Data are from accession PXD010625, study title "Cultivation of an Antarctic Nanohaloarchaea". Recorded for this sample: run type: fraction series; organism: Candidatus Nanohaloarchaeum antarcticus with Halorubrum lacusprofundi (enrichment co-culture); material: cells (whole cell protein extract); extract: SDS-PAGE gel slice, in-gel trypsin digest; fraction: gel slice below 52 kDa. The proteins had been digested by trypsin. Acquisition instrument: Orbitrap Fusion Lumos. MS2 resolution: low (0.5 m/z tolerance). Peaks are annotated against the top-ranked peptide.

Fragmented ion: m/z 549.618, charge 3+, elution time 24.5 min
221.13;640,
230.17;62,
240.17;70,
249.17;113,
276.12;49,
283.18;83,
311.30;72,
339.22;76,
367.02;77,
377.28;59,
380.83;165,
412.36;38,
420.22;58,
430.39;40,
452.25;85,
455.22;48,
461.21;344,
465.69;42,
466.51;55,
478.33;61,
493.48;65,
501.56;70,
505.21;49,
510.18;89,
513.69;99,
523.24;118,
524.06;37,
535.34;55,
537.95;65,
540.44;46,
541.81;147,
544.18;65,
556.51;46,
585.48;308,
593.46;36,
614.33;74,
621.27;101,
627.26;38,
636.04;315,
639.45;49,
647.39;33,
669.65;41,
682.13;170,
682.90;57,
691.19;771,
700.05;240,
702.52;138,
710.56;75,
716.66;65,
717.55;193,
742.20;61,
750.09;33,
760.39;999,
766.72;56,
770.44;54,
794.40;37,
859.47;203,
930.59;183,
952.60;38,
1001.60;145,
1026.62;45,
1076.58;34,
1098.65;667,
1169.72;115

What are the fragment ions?
420.22 y4+; 535.34 y5+; 760.39 y7+; 380.83 y7++; 859.47 y8+; 430.39 y8++; 930.59 y9+; 1001.60 y10+; 501.56 y10++; 1098.65 y11+; 1169.72 y12+; 585.48 y12++; 636.04 y13++; 700.05 y14++; 249.17 b2+; 377.28 b3+; 478.33 b4+; 717.55 b7+; 614.33 b12++; 770.44 b8-H2O+; 221.13 a2+; 461.21 b4-NH3+ or y14-H2O+++

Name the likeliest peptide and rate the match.
TFQTAPAAVPKDDSAK
Certainty: 0.99
Runners-up: none in contention

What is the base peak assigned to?
m/z 760.39 is labelled y7+, which refers to the last 7 residues (PKDDSAK), charge 1+.

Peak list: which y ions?
y4, y5, y7, y8, y9, y10, y11, y12, y13 and y14.

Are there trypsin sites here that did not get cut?
1 skipped, after K11.